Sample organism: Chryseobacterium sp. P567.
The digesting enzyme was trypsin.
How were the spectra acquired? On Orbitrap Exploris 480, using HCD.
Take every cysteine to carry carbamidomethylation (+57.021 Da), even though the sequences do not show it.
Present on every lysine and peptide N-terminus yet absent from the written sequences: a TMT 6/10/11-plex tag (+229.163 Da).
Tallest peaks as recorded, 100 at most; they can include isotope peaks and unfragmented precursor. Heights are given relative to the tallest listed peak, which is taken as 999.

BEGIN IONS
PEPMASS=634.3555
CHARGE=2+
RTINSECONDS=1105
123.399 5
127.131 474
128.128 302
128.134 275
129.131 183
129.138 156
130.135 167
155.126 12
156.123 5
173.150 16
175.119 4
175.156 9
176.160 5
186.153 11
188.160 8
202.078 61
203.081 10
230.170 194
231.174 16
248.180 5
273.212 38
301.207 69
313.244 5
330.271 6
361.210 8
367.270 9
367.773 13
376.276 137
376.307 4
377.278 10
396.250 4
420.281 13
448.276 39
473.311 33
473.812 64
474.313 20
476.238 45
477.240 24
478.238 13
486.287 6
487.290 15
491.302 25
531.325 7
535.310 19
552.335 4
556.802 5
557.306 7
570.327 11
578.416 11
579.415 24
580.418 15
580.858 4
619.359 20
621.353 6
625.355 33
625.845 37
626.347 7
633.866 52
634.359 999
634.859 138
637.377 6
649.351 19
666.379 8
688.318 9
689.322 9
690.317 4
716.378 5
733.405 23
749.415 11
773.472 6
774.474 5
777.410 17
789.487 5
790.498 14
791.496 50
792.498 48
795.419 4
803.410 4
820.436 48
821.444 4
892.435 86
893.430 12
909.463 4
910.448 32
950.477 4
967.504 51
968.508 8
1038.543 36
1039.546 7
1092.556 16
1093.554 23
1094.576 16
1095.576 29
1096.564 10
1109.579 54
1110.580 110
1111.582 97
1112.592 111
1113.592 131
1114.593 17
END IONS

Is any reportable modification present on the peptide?
No, nothing to report.

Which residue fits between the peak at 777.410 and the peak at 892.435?
The spacing of 115.025 matches aspartate (D), whose residue mass is 115.027.

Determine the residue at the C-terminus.
Lysine, symbol K.

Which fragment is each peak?
- y1 +K, 376.276
- y2 +D, 491.302
- y3 +Q, 619.359
- y4 +N, 733.405
- y5 +S, 820.436
- y6 +F, 967.504
- b1 +A, 301.207
- b2 +F, 448.276
- b3 +S, 535.310
- b4 +N, 649.351
- b5 +Q, 777.410
- b6 +D, 892.435
- y4-NH3, 716.378
- y5-NH3, 803.410
- y6-NH3, 950.477
- a1, 273.212
- a2, 420.281
- a4, 621.353
- a5, 749.415
- p-H2O++, 625.355
- p-NH3++, 625.845
- p++, 634.359
- intact tag, 230.170
- tag reporter, 127.131
- tag reporter, 128.128
- tag reporter, 128.134
- tag reporter, 129.131
- tag reporter, 129.138
- tag reporter, 130.135
- intact tag isotope, 231.174
- y1 isotope, 377.278
- p-NH3++ isotope, 626.347
- p++ isotope, 634.859
- y5 isotope, 821.444
- b6 isotope, 893.430
- y6 isotope, 968.508

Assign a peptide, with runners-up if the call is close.
* AFSNQDK (almost certain, 99%)

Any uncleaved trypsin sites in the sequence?
No missed cleavages.

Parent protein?
Dipeptidyl-peptidase (EG352_20560, A0AAD1DX72, Chryseobacterium indologenes), residues 499 to 505; number of other genes with the same peptide: 4.

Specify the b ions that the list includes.
b1, b2, b3, b4, b5 and b6.